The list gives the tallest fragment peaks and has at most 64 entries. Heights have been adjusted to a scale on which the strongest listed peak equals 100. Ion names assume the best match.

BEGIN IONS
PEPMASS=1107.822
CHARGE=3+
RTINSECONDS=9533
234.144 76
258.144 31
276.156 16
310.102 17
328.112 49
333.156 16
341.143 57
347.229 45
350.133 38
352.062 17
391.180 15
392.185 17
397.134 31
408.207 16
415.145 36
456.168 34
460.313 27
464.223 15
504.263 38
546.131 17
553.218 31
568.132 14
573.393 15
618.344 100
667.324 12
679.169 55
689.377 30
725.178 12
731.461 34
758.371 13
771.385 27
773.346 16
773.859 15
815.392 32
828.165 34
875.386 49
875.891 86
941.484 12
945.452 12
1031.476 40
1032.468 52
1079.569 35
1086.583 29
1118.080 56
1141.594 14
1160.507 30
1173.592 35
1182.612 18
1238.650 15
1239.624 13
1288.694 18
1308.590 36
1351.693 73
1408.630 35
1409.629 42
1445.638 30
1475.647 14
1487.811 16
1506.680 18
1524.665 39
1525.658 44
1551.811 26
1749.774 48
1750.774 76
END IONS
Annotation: 234.144 y2 | 347.229 y3 | 460.313 y4 | 573.393 y5 | 731.461 y7 | 1079.569 y11 | 1351.693 y15 | 1551.811 y17 | 1118.080 y23(2+) | 1238.650 y25(2+) | 1487.811 y17-CH4SO | 1173.592 y24-NH3(2+) | 328.112 b3-H2O | 415.145 b4-H2O | 679.169 b6-H2O | 828.165 b7-H2O | 258.144 internal SLG | 333.156 internal QGF | 352.062 internal SC(mmts)D
Candidates:
- ESESC(mmts)DC(mmts)LQGFQLTHSLGGGTGSGM(ox)GTLLISK (prob. 90%)
Modifications: methylthio (MMTS) blocking on C5, methylthio (MMTS) blocking on C7 and oxidation on M25
Elemental formula: C135H221N37O50S5
Calculated mass: 3320.4492 Da
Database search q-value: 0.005
Precursor neutral mass: 3320.444 Da
Order taken from the database: E1-C7, L8-Q9, G10-H15, S16-L17, G18-T21, G22-M25, G26-T27, S31-K32

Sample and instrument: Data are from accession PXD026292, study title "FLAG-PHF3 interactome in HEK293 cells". Species of origin: Homo sapiens. The sample: strain: HEK293T; material: cells (anti-FLAG immunoprecipitate); time: 48 h after transfection; extract: glycine eluate, trypsin digest. Proteolysis was carried out with trypsin. Precursors were fragmented using HCD; instrument: Q Exactive.